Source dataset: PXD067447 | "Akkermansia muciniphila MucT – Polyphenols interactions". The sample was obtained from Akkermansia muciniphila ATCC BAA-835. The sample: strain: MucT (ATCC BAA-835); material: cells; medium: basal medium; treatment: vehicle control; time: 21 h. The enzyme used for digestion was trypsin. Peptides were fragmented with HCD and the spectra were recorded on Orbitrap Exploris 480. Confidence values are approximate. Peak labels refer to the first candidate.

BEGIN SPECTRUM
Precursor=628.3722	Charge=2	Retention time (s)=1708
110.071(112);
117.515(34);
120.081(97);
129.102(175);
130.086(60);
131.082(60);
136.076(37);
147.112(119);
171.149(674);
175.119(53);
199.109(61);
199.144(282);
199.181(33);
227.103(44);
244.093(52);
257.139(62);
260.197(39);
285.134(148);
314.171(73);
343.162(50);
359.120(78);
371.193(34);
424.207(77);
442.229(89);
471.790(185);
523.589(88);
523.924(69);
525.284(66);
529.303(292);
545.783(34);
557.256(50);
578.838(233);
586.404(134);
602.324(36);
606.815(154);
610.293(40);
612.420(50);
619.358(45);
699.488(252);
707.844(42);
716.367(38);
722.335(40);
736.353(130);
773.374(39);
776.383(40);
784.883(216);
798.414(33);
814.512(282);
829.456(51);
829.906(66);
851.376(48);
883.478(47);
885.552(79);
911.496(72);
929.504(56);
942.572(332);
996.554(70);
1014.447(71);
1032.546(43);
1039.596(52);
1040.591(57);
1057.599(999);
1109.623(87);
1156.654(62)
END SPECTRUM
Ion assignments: 147.112 is y1 +K, 260.197 is y2 +L, 586.404 is y5 +GRL, 699.488 is y6 +I, 814.512 is y7 +D, 885.552 is y8 +A, 942.572 is y9 +G, 471.790 is y9^2+, 1057.599 is y10 +D, 529.303 is y10^2+, 578.838 is y11^2+ +V, 199.144 is b2 +VV, 314.171 is b3 +D, 371.193 is b4 +G, 442.229 is b5 +A, 557.256 is b6 +D, 996.554 is b10, 1109.623 is b11 +L, 129.102 is y1-18, 130.086 is y1-17, 1039.596 is y10-18, 171.149 is a2, 244.093 is int DGA, 343.162 is int VDGA, 359.120 is int DGAD, 1040.591 is y10-18 13C
Candidate: VVDGADIGRLLK - 99%
Modifications: none | Elemental formula: C55H98N16O17 | Error: +0.2 ppm | Intensity explained: 66% | Cleavages seen: 9 of 11 | Protein: Dihydrolipoamide acetyltransferase component of pyruvate dehydrogenase complex (Amuc_0885, B2UQI3) | Protein positions: 401-412 | Protein's organism: Akkermansia muciniphila | Measured neutral mass: 1254.730 Da